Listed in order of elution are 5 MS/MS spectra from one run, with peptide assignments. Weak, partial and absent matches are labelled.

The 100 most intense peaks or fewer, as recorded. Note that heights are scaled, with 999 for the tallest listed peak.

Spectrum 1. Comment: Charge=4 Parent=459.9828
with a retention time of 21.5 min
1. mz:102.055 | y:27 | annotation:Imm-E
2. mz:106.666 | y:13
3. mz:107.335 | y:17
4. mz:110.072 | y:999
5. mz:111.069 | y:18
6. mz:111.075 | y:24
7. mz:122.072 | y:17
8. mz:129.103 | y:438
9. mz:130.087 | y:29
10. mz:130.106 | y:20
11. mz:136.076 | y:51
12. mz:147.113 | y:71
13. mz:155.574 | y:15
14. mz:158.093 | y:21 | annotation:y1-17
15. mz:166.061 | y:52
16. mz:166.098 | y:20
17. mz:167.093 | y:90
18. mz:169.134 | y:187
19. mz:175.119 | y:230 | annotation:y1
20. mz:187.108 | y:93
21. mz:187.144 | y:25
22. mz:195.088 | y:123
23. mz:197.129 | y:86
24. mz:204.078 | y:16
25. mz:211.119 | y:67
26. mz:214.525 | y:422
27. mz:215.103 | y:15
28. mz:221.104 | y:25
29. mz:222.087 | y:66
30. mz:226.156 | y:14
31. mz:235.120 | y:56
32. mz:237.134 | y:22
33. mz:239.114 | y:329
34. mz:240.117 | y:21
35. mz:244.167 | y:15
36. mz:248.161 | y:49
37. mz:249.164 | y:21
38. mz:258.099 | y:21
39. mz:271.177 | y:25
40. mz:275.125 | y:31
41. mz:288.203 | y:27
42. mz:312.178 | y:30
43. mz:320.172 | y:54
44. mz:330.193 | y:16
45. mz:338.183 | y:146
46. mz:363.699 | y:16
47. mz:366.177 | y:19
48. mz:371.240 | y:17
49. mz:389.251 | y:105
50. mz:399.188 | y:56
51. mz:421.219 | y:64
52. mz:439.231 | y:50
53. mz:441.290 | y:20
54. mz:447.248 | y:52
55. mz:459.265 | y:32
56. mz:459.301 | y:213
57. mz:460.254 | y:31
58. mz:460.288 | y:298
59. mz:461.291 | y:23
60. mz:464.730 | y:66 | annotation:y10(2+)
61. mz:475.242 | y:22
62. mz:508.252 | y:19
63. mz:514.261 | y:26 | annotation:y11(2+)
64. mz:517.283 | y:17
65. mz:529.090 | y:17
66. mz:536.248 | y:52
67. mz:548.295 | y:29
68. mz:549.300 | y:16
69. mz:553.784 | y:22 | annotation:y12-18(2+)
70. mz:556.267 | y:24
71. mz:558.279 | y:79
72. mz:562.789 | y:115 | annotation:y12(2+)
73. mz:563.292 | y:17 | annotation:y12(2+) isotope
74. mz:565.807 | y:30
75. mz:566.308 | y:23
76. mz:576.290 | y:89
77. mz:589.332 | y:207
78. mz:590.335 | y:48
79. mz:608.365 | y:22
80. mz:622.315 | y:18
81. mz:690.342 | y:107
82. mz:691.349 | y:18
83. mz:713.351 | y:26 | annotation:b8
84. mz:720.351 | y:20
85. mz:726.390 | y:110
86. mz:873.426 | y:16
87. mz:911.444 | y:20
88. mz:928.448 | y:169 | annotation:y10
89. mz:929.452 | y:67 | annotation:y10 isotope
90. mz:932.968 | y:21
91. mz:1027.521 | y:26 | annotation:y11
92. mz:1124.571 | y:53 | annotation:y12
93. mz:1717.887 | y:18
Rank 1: [Acetyl]-GTVGGGELPVAAPAAADADR (0.50)

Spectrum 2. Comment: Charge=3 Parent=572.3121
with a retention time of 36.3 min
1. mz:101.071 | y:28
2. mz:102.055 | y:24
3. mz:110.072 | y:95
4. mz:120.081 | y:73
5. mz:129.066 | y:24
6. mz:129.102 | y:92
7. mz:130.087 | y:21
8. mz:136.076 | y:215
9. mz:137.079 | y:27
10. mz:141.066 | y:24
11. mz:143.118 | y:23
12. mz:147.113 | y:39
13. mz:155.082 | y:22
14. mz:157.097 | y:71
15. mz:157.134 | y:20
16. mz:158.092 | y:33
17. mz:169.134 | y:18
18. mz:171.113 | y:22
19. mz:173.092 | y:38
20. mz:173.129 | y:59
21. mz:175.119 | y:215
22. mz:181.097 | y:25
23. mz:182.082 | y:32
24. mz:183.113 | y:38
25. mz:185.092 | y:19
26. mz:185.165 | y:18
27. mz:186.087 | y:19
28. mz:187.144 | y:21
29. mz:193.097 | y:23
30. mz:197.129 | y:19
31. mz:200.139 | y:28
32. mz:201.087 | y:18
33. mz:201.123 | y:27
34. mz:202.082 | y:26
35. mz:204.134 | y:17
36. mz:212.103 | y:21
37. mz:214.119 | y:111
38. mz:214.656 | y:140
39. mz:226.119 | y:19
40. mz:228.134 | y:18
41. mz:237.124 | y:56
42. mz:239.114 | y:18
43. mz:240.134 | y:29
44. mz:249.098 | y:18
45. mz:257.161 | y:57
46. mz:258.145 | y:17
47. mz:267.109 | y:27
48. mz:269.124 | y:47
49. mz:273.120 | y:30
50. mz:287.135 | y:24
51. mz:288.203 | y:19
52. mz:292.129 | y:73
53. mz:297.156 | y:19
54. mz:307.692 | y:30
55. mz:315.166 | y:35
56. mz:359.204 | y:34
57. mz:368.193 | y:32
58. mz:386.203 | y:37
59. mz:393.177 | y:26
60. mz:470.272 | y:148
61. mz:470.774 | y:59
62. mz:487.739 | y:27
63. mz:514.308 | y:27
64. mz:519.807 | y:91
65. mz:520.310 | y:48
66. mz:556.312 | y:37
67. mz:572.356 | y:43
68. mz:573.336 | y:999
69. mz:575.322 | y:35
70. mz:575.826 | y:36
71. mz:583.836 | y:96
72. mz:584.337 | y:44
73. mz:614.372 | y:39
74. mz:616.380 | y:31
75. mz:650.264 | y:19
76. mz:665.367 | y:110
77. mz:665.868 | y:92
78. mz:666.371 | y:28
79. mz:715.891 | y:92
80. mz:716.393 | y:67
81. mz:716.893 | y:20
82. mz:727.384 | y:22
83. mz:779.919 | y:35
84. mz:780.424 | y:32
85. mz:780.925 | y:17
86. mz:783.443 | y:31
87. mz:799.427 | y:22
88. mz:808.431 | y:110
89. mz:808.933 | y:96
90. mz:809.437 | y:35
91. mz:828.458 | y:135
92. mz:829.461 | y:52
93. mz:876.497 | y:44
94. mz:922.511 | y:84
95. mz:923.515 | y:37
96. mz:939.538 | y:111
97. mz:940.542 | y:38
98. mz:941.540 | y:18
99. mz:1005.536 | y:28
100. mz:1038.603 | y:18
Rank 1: no confident match

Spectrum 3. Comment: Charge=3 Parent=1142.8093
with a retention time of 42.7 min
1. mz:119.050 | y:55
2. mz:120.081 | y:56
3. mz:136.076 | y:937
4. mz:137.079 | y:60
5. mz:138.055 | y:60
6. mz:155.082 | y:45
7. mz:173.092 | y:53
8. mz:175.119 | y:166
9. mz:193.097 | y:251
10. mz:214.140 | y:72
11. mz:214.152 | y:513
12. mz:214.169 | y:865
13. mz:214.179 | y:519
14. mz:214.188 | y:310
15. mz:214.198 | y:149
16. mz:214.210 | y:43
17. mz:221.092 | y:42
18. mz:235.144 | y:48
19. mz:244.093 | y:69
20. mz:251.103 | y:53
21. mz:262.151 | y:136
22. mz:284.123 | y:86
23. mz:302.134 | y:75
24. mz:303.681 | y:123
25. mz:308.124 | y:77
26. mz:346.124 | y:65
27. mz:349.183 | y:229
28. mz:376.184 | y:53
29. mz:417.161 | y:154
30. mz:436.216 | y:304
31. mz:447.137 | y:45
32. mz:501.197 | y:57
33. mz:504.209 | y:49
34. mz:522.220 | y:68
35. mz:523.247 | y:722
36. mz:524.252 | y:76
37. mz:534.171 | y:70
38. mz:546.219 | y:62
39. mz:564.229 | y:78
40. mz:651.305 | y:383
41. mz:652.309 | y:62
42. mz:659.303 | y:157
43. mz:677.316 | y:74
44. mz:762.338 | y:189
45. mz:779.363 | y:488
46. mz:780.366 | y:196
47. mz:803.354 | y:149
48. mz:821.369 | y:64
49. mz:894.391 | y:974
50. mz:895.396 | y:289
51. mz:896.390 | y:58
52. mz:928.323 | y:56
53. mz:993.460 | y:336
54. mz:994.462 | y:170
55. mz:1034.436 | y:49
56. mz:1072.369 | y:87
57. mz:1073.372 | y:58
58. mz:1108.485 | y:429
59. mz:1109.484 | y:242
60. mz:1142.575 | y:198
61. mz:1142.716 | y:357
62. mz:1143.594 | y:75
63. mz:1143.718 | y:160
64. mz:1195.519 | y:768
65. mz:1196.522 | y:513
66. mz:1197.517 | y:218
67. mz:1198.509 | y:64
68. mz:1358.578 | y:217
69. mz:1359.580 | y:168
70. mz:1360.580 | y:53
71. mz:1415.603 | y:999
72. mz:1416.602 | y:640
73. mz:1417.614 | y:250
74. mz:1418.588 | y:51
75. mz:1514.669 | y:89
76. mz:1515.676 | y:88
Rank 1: no reliable match

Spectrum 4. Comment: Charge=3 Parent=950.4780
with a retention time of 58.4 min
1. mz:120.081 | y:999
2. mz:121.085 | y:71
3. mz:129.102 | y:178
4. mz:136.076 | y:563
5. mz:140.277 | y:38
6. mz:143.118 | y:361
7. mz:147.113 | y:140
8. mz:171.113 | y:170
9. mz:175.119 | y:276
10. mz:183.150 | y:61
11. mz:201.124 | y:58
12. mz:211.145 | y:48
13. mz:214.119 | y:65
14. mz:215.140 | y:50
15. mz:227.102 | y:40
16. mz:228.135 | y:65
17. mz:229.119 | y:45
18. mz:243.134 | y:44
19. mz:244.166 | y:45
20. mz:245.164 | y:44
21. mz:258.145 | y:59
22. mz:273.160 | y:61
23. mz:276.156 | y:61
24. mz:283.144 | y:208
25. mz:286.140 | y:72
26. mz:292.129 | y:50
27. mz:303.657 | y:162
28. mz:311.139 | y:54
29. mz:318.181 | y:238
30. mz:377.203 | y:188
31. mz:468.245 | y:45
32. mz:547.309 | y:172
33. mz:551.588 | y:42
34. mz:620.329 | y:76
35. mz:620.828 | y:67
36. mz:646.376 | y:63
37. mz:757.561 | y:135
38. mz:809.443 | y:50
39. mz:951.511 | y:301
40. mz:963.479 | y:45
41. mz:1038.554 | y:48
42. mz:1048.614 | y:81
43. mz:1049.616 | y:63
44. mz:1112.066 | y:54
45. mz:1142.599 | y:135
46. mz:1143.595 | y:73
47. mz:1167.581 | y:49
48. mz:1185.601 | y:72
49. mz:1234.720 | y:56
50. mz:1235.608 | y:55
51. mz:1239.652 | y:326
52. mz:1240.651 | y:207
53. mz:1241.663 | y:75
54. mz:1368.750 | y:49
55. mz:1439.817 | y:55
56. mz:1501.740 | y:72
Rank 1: not identified

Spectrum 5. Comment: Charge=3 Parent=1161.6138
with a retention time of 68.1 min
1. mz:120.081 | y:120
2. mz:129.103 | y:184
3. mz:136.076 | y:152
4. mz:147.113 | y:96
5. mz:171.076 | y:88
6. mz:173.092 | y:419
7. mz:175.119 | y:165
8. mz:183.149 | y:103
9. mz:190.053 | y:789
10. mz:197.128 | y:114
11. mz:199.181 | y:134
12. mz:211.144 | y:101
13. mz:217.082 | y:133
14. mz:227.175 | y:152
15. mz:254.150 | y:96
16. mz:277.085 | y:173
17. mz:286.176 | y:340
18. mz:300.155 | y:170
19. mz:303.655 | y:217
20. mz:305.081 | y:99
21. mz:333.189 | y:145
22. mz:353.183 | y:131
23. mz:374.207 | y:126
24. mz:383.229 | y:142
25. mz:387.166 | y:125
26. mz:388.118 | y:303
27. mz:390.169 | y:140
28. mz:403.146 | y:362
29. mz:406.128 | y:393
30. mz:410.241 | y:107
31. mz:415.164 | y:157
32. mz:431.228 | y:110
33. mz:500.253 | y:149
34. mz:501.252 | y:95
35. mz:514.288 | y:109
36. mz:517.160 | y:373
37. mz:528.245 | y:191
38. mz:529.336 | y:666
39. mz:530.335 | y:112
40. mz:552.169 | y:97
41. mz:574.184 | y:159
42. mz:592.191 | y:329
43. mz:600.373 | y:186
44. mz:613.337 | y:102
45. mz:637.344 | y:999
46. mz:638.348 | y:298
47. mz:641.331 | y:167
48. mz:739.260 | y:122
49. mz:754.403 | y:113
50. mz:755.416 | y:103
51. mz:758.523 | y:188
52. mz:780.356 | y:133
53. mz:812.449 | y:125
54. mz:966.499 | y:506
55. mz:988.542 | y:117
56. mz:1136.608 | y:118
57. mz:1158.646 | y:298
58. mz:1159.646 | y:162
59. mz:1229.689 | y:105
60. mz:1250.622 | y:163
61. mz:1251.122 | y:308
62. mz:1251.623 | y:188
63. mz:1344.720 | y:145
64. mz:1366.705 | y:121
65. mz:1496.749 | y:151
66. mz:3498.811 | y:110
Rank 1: no reliable match

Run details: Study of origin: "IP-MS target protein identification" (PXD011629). Experimental condition: material: SDS-PAGE gel band of immunoprecipitate; treatment: immunoprecipitation with monoclonal antibody; extract: antibody pull-down, in-gel digest. Digested with trypsin. Fragmented by HCD.